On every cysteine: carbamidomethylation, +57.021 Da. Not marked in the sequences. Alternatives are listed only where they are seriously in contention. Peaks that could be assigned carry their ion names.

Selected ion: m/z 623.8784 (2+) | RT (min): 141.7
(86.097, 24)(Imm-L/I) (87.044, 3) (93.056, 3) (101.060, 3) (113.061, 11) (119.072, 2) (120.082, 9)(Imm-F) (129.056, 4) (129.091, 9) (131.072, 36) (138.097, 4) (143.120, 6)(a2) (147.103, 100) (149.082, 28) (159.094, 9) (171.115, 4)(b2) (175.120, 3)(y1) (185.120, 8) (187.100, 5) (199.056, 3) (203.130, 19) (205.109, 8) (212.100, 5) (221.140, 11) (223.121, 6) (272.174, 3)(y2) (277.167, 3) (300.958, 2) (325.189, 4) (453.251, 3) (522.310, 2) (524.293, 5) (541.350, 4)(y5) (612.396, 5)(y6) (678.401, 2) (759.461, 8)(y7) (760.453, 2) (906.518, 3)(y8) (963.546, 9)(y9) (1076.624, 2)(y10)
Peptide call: GILGFFAGLVPR
Estimated confidence: fairly confident
Modified residues: none | Chemical formula: C61H95N15O13 | Mass error: +15.1 ppm | Matched intensity: 21% | Bonds covered: 8 of 11 | Species: Homo sapiens | Precursor neutral mass: 1245.742 Da | Cleavage: one end was not made by the enzyme

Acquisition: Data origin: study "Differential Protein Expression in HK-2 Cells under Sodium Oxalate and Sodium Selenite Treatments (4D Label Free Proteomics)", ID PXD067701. The sample was taken from Homo sapiens. Sample details: strain: HK-2; material: cells. Peptides were produced with trypsin as the protease. Tandem mass spectra were obtained on Q Exactive by means of HCD fragmentation.